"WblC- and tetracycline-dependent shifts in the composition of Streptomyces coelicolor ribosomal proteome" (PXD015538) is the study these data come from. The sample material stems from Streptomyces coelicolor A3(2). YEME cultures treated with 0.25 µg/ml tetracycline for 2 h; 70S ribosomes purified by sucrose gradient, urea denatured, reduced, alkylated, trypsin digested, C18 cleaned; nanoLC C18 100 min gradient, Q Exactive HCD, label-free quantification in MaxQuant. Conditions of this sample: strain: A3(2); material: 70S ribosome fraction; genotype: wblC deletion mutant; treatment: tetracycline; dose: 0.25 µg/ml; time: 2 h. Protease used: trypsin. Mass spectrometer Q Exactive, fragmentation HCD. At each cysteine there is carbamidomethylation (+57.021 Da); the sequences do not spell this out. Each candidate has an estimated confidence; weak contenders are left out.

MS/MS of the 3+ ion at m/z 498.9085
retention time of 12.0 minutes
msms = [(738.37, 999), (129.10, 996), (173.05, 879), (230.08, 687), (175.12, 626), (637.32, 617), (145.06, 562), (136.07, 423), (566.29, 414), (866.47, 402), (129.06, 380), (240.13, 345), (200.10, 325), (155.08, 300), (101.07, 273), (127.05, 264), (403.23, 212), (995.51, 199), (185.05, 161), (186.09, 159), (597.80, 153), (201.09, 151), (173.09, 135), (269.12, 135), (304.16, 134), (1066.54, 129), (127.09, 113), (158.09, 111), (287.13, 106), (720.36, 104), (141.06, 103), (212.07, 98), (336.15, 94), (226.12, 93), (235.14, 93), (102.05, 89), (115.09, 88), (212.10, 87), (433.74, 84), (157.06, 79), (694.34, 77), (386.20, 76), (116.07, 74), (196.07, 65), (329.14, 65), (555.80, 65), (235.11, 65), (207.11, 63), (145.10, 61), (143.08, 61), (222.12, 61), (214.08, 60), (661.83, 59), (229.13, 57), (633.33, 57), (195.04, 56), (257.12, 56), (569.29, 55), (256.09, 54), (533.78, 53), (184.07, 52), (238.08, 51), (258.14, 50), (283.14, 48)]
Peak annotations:
738.37 y6+
173.05 b2+
230.08 b3+
175.12 y1+
637.32 y5+
145.06 a2+
136.07 immonium Y
566.29 y4+
866.47 y7+
129.06 internal-GA
240.13 internal-EK-H2O
200.10 internal-AGA
155.08 internal-TA-H2O
101.07 internal-GA-CO
403.23 y3+
995.51 y8+
186.09 internal-GGA
597.80 y11++
201.09 internal-AE
173.09 internal-TA
304.16 y2+
1066.54 y9+
158.09 y1-NH3+
287.13 y2-NH3+
720.36 y6-H2O+
212.07 b3-H2O+
336.15 internal-TAY
102.05 immonium E
115.09 internal-AA-CO
433.74 y7++
386.20 y3-NH3+
329.14 internal-GAAE
235.11 internal-AY
207.11 internal-AY-CO
145.10 internal-TA-CO
143.08 internal-AA
661.83 y13++
633.33 y12++
257.12 internal-GAGA
569.29 y10++
533.78 y9++
258.14 internal-EK
Call: DGGAGAAEKTAYVER
Assignment confidence: secure, 99%
Alternatives: n/a
Theoretical neutral mass: 1493.7110 Da
Intensity explained: 78%
Bonds covered: 13 of 14
Protein match: Small ribosomal subunit protein uS5 (rpsE, P46790)
Protein positions: 23-37